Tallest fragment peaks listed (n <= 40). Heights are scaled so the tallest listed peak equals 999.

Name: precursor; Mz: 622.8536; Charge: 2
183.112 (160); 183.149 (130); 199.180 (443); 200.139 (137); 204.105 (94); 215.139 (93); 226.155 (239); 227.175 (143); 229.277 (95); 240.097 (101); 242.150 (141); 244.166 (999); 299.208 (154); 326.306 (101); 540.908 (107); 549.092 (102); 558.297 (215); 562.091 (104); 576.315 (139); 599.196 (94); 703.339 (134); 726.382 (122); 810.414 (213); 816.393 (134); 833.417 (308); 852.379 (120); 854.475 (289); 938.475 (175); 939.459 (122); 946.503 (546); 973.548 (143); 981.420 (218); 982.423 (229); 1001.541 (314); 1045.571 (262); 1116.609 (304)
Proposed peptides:
- KAVIQENAFPK 99%
Formula: C57H93N15O16
Bond coverage: 7 of 10
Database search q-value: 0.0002
Protein: Heterodisulfide reductase, putative (CT0868, Q8KE24)
Location: 97-107
Species: Chlorobaculum tepidum
Neutral mass: 1243.693 Da
Peak assignments:
183.112 (160) b2-NH3; 183.149 (130) unknown; 199.180 (443) unknown; 200.139 (137) b2; 204.105 (94) unknown; 215.139 (93) unknown; 226.155 (239) y2-H2O; 227.175 (143) unknown; 229.277 (95) unknown; 240.097 (101) unknown; 242.150 (141) IQ internal; 244.166 (999) y2; 299.208 (154) b3; 326.306 (101) unknown; 540.908 (107) unknown; 549.092 (102) unknown; 558.297 (215) unknown; 562.091 (104) unknown; 576.315 (139) y5; 599.196 (94) unknown; 703.339 (134) unknown; 726.382 (122) unknown; 810.414 (213) unknown; 816.393 (134) y7-NH3; 833.417 (308) y7; 852.379 (120) unknown; 854.475 (289) b8; 938.475 (175) unknown; 939.459 (122) unknown; 946.503 (546) y8; 973.548 (143) a9; 981.420 (218) unknown; 982.423 (229) unknown; 1001.541 (314) b9; 1045.571 (262) y9; 1116.609 (304) y10

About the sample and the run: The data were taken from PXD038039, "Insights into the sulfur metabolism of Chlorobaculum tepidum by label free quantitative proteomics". The analysed material came from Chlorobaculum tepidum TLS. Recorded for this sample: material: extracellular sulfur globules; time: 20 hours post incubation. Digestion was done with trypsin. Spectra were acquired by HCD fragmentation.